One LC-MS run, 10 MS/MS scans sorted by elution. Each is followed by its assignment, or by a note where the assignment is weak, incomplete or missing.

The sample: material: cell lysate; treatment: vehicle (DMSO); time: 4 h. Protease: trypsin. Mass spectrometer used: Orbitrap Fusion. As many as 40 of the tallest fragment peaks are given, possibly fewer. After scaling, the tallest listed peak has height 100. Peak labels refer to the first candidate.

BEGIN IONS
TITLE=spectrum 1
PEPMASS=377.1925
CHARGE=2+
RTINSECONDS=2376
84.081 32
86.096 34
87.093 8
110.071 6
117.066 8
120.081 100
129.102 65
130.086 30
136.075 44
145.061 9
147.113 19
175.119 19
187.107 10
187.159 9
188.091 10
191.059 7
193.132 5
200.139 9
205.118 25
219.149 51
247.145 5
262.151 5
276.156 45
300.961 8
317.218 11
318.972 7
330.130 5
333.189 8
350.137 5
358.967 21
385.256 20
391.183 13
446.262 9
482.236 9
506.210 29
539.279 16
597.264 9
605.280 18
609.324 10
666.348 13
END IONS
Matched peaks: y1 147.113 | y3 317.218 | y4 446.262 | y5 609.324 | y6 666.348 | b2 145.061 | y1-H2O 129.102 | y1-NH3 130.086 | a2 117.066 | GYE internal 350.137 | immonium K-NH3 84.081 | immonium L/I 86.096 | immonium Y 136.075
Sequence: SGYEGIK
Est. probability: 0.90
Calculated mass: 752.3705 Da | Order not fixed by the main ion series: G5-I6

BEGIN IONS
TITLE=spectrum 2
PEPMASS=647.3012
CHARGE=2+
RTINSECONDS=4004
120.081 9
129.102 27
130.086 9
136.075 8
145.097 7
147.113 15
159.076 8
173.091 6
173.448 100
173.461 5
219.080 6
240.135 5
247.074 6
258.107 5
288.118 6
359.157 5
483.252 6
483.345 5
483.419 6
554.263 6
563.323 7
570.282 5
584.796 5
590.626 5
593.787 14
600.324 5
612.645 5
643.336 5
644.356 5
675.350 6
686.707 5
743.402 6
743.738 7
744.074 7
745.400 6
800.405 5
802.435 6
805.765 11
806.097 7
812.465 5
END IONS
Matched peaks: no ion series assigned
Sequence: not identified

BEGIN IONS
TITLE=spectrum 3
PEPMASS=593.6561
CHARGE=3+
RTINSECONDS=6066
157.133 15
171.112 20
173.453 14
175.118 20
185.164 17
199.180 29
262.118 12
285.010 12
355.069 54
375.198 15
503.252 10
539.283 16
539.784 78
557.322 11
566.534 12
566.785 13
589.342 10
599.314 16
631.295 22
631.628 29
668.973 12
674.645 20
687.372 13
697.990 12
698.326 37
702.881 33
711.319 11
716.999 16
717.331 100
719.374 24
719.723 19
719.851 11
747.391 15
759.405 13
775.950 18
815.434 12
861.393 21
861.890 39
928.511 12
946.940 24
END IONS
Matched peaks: y1 175.118 | y5 503.252 | y7 687.372 | y8 815.434 | y9 928.511 | y11²⁺ 557.322 | y13²⁺ 702.881 | b3 262.118 | b4 375.198 | y6-NH3 599.314
Sequence: GGFIYQGKIQALADAAR
Est. probability: 0.99
Calculated mass: 1777.9475 Da | Order not fixed by the main ion series: G1-F3, Y5-Q6, G7-K8, A11-L12, A13-A16

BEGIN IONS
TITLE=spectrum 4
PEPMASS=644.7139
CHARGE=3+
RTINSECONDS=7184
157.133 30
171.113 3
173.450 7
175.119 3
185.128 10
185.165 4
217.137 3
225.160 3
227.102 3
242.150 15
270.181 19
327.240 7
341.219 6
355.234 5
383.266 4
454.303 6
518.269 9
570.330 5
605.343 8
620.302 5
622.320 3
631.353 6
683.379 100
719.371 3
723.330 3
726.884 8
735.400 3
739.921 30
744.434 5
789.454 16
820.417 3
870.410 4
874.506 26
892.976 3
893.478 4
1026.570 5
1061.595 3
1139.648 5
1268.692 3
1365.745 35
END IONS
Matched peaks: no ion series assigned
Sequence: no confident match

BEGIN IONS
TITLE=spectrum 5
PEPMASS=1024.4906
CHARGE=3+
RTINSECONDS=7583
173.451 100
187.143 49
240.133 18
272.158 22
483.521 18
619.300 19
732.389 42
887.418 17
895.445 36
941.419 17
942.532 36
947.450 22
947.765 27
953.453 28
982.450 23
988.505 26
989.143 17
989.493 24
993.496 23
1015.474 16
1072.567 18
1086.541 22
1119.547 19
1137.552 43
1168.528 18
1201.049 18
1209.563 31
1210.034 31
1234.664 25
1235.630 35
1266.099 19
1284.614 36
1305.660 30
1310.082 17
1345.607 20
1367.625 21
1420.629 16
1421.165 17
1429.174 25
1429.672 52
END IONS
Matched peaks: y6 619.300 | y7 732.389 | y8 895.445 | y10 1137.552 | y11 1284.614 | y22²⁺ 1209.563 | y23²⁺ 1266.099 | y27²⁺ 1429.174 | y3-NH3 272.158 | y10-H2O 1119.547 | y22-NH3²⁺ 1201.049 | y27-NH3²⁺ 1420.629 | a2 187.143 | PAA internal 240.133 | y27²⁺ iso1 1429.672
Sequence: TIPAASLSC[+58.0055]ASDKDALNAFNQYLNTDAAK
Est. probability: 0.90

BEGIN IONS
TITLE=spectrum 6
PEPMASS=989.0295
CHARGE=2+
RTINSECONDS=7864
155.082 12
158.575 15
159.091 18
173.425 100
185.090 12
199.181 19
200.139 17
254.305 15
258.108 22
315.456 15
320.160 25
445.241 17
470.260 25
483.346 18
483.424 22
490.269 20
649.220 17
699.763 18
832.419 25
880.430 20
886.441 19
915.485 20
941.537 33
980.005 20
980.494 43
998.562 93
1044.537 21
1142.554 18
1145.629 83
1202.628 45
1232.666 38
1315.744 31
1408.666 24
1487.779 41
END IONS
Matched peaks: y9 941.537 | y10 998.562 | y11 1145.629 | y13 1315.744 | y15 1487.779 | b3 320.160 | b5 490.269 | b9 832.419 | parent-H2O²⁺ 980.005 | GP internal 155.082
Sequence: GVYVAGDGLFGPATVVEGIR
Est. probability: 0.90
Calculated mass: 1976.0367 Da | Order not fixed by the main ion series: G1-Y3, V4-A5, G6-D7, G8-L9, P12-R20

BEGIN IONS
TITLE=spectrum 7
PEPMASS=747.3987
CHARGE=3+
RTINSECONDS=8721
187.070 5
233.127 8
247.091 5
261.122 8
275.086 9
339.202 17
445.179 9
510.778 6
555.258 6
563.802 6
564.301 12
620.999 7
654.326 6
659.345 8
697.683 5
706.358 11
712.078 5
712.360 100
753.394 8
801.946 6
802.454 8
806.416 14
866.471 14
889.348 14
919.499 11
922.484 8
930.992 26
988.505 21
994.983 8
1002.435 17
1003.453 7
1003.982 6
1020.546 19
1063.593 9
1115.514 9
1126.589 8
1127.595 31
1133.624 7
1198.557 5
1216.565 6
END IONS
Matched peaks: no ion series assigned
Sequence: no confident match

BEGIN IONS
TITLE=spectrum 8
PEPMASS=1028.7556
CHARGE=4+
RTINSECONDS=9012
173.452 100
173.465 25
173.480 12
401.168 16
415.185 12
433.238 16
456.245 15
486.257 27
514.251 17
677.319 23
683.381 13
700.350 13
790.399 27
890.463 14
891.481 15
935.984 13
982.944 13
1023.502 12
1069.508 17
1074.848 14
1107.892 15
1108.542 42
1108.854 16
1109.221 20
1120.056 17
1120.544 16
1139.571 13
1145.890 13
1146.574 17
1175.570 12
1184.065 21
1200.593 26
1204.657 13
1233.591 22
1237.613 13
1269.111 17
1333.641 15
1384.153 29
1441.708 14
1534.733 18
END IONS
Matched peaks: no ion series assigned
Sequence: unassigned
Several fragments fit a peptide of similar m/z: VGEDIYIVGVDALTEAVQNVM[Oxidation]EGKM[Oxidation]TGTVFNDHISQAK [z=4] - b4 401.168 | y4 433.238 | b5 514.251 | b6 677.319 | y6 683.381 | b7 790.399

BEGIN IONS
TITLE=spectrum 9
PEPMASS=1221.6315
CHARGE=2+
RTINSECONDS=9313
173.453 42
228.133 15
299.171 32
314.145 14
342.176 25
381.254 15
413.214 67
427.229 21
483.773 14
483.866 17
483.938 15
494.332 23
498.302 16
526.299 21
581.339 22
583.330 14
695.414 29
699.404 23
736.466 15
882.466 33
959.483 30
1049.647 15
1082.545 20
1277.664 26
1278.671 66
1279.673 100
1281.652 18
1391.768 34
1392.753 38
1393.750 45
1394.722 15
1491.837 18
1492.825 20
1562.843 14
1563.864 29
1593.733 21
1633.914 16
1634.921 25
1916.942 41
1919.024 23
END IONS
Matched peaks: y7 882.466 | y13 1593.733 | y16 1916.942 | b2 228.133 | b3 342.176 | b4 413.214 | b5 526.299 | a5 498.302 | NAI internal 299.171 | QNA internal 314.145 | QNAI internal 427.229
Sequence: VQNAIPLIGFDNFMPTYQFVK
Est. probability: 0.90
Calculated mass: 2441.2453 Da | Order not fixed by the main ion series: V1-Q2, P6-I8, G9-M14, P15-K21

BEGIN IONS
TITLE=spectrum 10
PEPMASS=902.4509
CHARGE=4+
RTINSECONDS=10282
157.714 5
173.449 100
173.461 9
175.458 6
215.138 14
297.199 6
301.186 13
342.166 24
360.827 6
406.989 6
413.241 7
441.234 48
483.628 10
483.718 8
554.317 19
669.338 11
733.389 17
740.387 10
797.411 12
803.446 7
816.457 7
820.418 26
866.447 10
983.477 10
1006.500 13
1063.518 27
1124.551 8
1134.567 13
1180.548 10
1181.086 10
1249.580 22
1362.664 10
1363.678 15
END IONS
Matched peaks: no ion series assigned
Sequence: no reliable match